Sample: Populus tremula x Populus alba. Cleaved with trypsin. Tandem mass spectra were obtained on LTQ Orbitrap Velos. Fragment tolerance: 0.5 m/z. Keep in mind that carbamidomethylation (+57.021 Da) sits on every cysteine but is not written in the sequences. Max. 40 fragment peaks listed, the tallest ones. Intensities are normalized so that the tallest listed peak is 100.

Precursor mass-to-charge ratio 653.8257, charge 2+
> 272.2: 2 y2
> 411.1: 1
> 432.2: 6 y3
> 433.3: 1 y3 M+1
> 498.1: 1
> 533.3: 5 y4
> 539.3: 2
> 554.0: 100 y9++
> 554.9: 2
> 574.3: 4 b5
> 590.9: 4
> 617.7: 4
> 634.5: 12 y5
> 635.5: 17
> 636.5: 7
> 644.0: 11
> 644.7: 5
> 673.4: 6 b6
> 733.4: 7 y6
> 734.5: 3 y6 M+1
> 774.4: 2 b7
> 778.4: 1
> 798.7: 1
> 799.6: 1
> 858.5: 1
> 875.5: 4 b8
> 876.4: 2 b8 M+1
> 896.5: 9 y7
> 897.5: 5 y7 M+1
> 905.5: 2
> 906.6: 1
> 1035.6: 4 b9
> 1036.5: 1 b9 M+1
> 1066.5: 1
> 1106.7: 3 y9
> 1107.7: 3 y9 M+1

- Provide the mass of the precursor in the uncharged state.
  Computed: 1305.637 Da. Method: (m/z − 1.00728) × 2.

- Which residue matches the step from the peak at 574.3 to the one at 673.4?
  The spacing comes out at 99.1. That corresponds to valine (V), residue mass 99.1.

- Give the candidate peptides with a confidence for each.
  - AEPIYVTTCPR: 0.99

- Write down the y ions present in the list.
  y2, y3, y4, y5, y6, y7 and y9.

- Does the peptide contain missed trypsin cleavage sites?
  None were missed.